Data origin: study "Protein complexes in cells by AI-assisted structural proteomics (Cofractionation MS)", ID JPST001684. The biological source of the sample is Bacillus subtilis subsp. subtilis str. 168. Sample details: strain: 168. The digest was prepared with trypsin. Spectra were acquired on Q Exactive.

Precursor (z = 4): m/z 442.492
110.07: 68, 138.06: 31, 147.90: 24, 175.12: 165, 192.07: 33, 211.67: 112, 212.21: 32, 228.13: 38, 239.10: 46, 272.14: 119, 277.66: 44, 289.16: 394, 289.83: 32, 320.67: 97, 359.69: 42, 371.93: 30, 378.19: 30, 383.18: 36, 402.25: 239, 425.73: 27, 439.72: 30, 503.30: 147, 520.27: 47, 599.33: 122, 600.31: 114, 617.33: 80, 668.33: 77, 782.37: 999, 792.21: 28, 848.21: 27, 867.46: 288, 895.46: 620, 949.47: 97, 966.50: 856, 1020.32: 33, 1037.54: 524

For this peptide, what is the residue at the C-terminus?
Arginine, R.

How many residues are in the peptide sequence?
Its length is 15 residues.

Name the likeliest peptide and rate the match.
M(ox)RINHNIAALNTLNR
Match confidence: 95%

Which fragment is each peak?
175.12 [y1 +R], 289.16 [y2 +N], 402.25 [y3 +L], 503.30 [y4 +T], 617.33 [y5 +N], 668.33 [b5], 782.37 [b6 +N], 895.46 [b7 +I], 966.50 [b8 +A], 1037.54 [b9 +A], 272.14 [y2-17], 599.33 [y5-18], 600.31 [y5-17], 383.18 [b6-17^2], 439.72 [b7-17^2], 949.47 [b8-17], 867.46 [a7], 228.13 [int IN], 110.07 [H immonium]

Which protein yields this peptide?
Flagellin (hag, P02968), residues 1 to 15.

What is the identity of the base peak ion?
The signal at m/z 782.37 corresponds to b6, namely the first 6 residues (MRINHN), charge 1+.

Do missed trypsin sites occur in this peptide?
Count: 1. Location: after R2.

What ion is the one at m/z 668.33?
Identity of m/z 668.33: b5 - the first 5 residues (MRINH), charge 1+.